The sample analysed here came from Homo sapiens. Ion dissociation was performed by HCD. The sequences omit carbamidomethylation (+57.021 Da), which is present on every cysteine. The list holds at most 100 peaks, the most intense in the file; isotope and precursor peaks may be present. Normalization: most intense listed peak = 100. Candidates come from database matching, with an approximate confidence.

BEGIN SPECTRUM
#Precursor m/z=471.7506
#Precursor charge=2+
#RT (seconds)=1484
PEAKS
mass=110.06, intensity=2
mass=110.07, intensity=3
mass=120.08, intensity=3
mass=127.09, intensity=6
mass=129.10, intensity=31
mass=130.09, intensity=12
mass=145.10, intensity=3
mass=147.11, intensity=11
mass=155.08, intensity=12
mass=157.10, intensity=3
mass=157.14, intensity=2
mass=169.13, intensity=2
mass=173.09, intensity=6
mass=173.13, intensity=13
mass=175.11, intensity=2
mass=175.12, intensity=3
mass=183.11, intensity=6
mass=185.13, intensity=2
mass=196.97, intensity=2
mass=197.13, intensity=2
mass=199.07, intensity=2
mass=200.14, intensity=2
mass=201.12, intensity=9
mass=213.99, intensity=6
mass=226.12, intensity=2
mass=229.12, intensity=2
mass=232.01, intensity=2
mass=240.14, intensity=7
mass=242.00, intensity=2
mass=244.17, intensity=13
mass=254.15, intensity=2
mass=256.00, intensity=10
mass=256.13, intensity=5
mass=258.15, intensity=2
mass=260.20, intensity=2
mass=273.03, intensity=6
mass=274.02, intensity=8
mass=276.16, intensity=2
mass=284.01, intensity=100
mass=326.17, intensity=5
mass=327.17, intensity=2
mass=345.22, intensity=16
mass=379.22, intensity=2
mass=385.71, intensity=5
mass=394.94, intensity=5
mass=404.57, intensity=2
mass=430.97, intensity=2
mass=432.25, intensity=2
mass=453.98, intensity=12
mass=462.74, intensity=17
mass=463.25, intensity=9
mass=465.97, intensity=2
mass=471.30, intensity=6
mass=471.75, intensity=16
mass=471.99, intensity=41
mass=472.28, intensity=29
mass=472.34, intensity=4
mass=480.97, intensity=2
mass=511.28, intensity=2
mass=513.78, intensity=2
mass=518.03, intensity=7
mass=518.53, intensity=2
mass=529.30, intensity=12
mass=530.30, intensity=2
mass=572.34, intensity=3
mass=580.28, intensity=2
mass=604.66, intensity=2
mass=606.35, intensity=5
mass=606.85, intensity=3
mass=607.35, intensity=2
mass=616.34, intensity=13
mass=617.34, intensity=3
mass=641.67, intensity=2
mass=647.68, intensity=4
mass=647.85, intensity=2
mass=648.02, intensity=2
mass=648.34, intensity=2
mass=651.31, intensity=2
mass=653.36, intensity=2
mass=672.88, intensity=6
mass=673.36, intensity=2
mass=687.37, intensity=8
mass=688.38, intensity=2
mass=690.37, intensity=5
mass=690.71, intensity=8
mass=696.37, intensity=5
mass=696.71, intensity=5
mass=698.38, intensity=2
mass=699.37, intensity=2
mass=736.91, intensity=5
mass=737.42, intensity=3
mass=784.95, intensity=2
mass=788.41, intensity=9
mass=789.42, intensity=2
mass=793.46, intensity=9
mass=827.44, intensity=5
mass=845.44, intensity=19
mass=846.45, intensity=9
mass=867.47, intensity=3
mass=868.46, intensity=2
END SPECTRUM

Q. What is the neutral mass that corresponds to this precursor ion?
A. 941.487 Da, i.e. (m/z − 1.00728) × 2.

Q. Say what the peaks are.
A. 127.09 -> a2, 129.10 -> y1-H2O, 130.09 -> y1-NH3, 147.11 -> y1, 155.08 -> b2, 256.13 -> b3, 327.17 -> b4, 345.22 -> y3, 385.71 -> y8-H2O^2, 432.25 -> y4, 462.74 -> parent-H2O^2, 463.25 -> parent-H2O^2 13C, 471.75 -> parent^2, 511.28 -> y5-H2O, 529.30 -> y5, 530.30 -> y5 13C, 580.28 -> b7-H2O, 616.34 -> y6, 617.34 -> y6 13C, 687.37 -> y7, 688.38 -> y7 13C, 788.41 -> y8, 789.42 -> y8 13C, 827.44 -> y9-H2O, 845.44 -> y9

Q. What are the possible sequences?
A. PGTASPSPTK, probability 99%